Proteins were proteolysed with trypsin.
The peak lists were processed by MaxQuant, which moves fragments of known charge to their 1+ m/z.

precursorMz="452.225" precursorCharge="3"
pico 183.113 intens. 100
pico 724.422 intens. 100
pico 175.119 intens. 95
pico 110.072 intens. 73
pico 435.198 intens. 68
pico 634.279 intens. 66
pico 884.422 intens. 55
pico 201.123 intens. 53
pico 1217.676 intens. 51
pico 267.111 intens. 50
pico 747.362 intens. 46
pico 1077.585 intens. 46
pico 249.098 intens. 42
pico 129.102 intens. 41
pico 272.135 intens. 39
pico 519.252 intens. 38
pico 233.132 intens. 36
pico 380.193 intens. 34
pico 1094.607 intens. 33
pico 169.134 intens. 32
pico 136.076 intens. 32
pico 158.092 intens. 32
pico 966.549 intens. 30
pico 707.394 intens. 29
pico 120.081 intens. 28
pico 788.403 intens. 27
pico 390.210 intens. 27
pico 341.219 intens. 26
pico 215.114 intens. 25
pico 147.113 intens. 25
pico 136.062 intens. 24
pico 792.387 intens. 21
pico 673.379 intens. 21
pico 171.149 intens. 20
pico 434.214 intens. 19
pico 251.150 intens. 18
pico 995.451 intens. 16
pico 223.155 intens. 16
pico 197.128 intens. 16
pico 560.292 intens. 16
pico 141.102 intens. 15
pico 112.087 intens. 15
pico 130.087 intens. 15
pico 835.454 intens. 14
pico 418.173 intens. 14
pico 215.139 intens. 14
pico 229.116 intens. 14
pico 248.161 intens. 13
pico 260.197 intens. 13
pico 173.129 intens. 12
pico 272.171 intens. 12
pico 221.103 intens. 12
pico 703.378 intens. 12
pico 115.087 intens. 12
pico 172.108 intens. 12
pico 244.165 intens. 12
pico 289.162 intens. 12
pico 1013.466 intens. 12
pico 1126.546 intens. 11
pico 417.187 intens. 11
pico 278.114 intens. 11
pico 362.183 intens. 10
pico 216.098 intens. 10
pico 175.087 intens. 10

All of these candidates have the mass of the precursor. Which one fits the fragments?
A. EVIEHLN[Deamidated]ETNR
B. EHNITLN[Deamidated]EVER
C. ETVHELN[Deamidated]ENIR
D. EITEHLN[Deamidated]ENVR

Choice A, EVIEHLN[Deamidated]ETNR.

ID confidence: 0.99
Peak annotations:
- 110.07: immonium H
- 112.09: immonium R-17
- 158.09: y1-17
- 175.12: y1
- 201.12: a2
- 229.12: b2
- 272.14: y2-17
- 289.16: y2
- 362.18: internal IEH-18
- 380.19: internal IEH
- 390.21: y3
- 519.25: y4
- 634.28: y5
- 703.38: b6-18
- 747.36: y6
- 884.42: y7
- 995.45: y8-18
- 1013.47: y8
- 1126.55: y9